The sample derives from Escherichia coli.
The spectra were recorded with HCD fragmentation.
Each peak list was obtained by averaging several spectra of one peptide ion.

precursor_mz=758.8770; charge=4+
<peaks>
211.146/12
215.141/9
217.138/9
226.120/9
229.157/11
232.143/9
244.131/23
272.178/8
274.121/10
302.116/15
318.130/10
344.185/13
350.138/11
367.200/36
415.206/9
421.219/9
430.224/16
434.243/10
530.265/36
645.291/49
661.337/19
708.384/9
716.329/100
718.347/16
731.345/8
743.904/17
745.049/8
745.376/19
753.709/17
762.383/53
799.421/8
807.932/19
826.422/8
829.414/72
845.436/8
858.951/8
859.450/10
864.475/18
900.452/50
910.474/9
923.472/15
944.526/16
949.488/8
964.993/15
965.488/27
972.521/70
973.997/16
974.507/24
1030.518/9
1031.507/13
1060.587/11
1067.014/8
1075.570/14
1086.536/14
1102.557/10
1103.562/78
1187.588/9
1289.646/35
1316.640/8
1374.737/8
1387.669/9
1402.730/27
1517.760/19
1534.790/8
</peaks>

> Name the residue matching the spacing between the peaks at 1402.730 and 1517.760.
Delta = 115.030; match: aspartate (D) (residue mass 115.027).

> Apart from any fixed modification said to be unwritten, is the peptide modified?
None to report.

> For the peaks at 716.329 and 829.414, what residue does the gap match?
A difference of 113.085 is observed; it matches leucine or isoleucine (L/I), residue mass 113.084.

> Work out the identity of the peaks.
- y3 +YGK, 367.200
- y4 +Y, 530.265
- y5 +D, 645.291
- y6 +A, 716.329
- y7 +L, 829.414
- y7²⁺, 415.206
- y8 +A, 900.452
- y9 +W, 1086.536
- y10 +T, 1187.588
- y11 +E, 1316.640
- y12 +A, 1387.669
- y16²⁺, 965.488
- b5, 661.337
- b6 +T, 762.383
- b7 +P, 859.450
- b7²⁺, 430.224
- b8 +L, 972.521
- b9 +M, 1103.562
- b10 +W, 1289.646
- b11 +I, 1402.730
- b12 +D, 1517.760
- b14²⁺ +KA, 858.951
- b15²⁺ +E, 923.472
- b16²⁺ +T, 973.997
- b18²⁺ +WA, 1102.557
- b7-H2O²⁺, 421.219
- b16-H2O²⁺, 964.993
- a8, 944.526
- a9, 1075.570
- a11, 1374.737
- int. PL, 211.146
- int. DK, 244.131
- int. MW, 318.130
- int. ADY, 350.138
- b16²⁺ isotope, 974.507

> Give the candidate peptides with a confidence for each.
1. DIRFETPLMWIDKAETWALADYYGK | confident, 99%

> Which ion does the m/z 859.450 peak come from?
It is b7 at m/z 859.450: the first 7 residues (DIRFETP), charge 1+.

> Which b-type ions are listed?
b5, b6, b7, b8, b9, b10, b11, b12, b14, b15, b16 and b18.

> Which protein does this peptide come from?
7-cyano-7-deazaguanine synthase (queC, P77756), residues 153 to 177.

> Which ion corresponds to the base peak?
The identity of the m/z 716.329 peak is y6: the last 6 residues (ADYYGK), charge 1+.